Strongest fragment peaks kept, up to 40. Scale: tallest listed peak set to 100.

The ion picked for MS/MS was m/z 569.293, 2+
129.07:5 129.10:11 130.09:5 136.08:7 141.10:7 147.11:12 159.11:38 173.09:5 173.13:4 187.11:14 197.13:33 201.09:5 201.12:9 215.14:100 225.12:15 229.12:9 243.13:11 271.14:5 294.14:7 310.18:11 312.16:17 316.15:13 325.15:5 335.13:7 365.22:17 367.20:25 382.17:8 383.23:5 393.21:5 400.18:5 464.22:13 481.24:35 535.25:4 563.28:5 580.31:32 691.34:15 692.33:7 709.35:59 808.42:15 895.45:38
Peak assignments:
- 147.11: y1 +K
- 310.18: y2 +Y
- 367.20: y3 +G
- 481.24: y4 +N
- 580.31: y5 +V
- 709.35: y6 +E
- 808.42: y7 +V
- 895.45: y8 +S
- 243.13: b2 +EL
- 129.10: y1-H2O
- 130.09: y1-NH3
- 464.22: y4-NH3
- 563.28: y5-NH3
- 691.34: y6-H2O
- 692.33: y6-NH3
- 225.12: b2-H2O
- 312.16: b3-H2O
- 215.14: a2
- 159.11: internal SV-CO
- 173.13: internal LS-CO
- 187.11: internal SV
- 201.12: internal LS
- 229.12: internal VE
- 271.14: internal VNG
- 316.15: internal SVE
- 335.13: internal NGY
- 400.18: internal EVNG
- 136.08: Imm-Y
Best candidate: ELSVEVNGYK (prob. 0.99)
Chemical formula: C50H80N12O18 | Measured neutral mass: 1136.571 Da

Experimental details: Recorded for this sample: run type: standard. The fragments were produced by HCD. Origin: chemical peptide synthesis.